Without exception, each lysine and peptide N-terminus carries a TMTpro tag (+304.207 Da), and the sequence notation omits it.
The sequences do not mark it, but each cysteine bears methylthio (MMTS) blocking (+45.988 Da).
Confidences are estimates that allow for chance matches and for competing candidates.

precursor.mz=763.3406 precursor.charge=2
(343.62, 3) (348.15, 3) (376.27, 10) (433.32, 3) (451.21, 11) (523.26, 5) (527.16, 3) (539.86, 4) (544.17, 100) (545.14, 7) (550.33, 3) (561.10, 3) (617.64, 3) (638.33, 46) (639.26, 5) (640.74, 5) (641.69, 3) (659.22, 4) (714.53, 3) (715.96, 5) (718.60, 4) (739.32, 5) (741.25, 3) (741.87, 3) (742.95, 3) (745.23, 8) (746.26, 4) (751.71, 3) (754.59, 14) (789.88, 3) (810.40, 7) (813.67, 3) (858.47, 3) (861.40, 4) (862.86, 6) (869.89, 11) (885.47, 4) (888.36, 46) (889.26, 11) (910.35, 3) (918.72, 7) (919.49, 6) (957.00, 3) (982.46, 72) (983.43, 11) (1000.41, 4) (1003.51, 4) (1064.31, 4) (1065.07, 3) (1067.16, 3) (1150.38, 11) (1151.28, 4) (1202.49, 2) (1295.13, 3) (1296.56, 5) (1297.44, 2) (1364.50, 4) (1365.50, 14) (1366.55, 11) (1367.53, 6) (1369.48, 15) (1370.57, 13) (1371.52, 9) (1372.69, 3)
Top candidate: AFDTAGN[Deamidated]GYCR - very high
Modified residues: deamidation on N7 | Formula: C58[13C]7H97N15[15N]2O21S2 | Calculated mass: 1524.6662 Da | Mass error: +0.3 ppm | Intensity explained: 62% | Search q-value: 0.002 | Source protein: Fatty acid synthase (FASN, P49327) | Position in protein: 214-224 | Protein's organism: Homo sapiens
Matched peaks: 544.17 = y4 | 982.46 = b7 | 638.33 = b3 | 888.36 = y8 | 754.59 = parent-H2O²⁺ | 983.43 = b7 M+1 | 1150.38 = y10 | 889.26 = y8 M+1 | 376.27 = b1 | 545.14 = y4 M+1 | 810.40 = b5 | 523.26 = b2 | 739.32 = b4 | 639.26 = b3 M+1 | 1151.28 = y10 M+1 | 659.22 = y5 | 527.16 = y4-NH3 | 348.15 = a1 | 1202.49 = b9

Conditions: In terms of species, the sample is from Homo sapiens. Conditions of this sample: strain: neuroblastoma cell line expressing inducible ALK-BirA*; material: cells; extract: streptavidin pull-down of biotinylated proteins. Protein cleavage by trypsin. Acquisition: CID on Orbitrap Fusion Lumos. The fragment scans are low resolution (about ±0.5 m/z).